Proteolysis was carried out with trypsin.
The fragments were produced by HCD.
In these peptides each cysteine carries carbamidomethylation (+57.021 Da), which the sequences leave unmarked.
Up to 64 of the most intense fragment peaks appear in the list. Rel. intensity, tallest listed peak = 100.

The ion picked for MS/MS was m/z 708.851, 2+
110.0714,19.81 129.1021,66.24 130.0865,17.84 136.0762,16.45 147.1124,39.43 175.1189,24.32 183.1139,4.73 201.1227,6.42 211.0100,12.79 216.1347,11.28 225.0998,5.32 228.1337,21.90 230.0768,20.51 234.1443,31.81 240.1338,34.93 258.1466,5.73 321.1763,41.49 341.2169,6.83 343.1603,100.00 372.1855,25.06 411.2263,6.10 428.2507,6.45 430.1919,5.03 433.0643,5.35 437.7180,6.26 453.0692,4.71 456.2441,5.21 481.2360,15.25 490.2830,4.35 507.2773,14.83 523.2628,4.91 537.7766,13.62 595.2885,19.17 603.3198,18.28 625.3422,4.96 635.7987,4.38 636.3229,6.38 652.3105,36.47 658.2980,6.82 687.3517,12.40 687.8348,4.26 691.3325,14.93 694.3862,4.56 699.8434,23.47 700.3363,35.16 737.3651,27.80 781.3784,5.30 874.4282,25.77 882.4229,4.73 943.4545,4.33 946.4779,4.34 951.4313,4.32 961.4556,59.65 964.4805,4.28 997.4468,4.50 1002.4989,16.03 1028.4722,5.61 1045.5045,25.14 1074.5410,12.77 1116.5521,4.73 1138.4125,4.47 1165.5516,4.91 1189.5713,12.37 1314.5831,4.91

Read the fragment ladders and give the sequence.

Precursor record: m/z 708.851 | charge 2+ | neutral mass 1415.687 Da.

Reading from the C-terminal end, the y series starts at water plus a proton (19.018):
y1 147.1124: +128.0946 = K
y2 234.1443: +87.0319 = S
y3 321.1763: +87.0320 = S
y5 507.2773: +186.1010 = maybe S + V; order not shown
y6 636.3229: +129.0456 = a mass that would fit E
y7 737.3651: +101.0422 = T
y8 874.4282: +137.0631 = H
y9 961.4556: +87.0274 = S
y10 1074.5410: +113.0854 = L/I
y11 1189.5713: +115.0303 = D
From the final y ion to the whole peptide (MH+): 227.12 = maybe A + R, or L/I + N, or Q + V; order not shown

The b-ion series, read from the N-terminus, with a start of 1.007 (one proton):
b2 228.1337: +227.1264 = maybe A + R, or L/I + N, or Q + V; order not shown
b3 343.1603: +115.0266 = D
b4 456.2441: +113.0838 = L/I
b ion 781.3784: +325.1343 = a stretch that the mass alone does not identify
b ion 997.4468: +216.0684 = maybe D + T, or E + S; order not shown

Given the precursor mass, the b ion at 997.4468 and the y ion at 507.2773 break bonds that are 87.02 apart: S
Given the precursor mass, the b ion at 997.4468 and the y ion at 321.1763 break bonds that are 99.08 apart: V

These steps get as far as <227.1264>DLSHT<129.0456>SVSSK, leaving the gaps open. I and L are not distinguished.

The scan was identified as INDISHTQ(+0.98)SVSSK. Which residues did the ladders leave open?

227.1264 = IN (calculated 227.127)
129.0456 = Q(+0.98) (calculated 129.043)
The whole peptide comes to 1415.689 Da, against 1415.687 measured.

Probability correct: 99%
Ions assigned: 147.1124: y1 | 234.1443: y2 | 321.1763: y3 | 507.2773: y5 | 636.3229: y6 | 737.3651: y7 | 874.4282: y8 | 437.7180: y8²⁺ | 961.4556: y9 | 481.2360: y9²⁺ | 1074.5410: y10 | 537.7766: y10²⁺ | 1189.5713: y11 | 595.2885: y11²⁺ | 652.3105: y12²⁺ | 228.1337: b2 | 343.1603: b3 | 456.2441: b4 | 781.3784: b7 | 997.4468: b9 | 635.7987: b12²⁺ | 129.1021: y1-H2O | 130.0865: y1-NH3 | 216.1347: y2-H2O | 943.4545: y9-H2O | 1165.5516: b11-H2O | 428.2507: a4 | 699.8434: parent-H2O²⁺ | 700.3363: parent-NH3²⁺ | 183.1139: internal IS-H2O | 201.1227: internal IS | 225.0998: internal SH | 230.0768: internal ND | 430.1919: internal NDIS | 110.0714: immonium H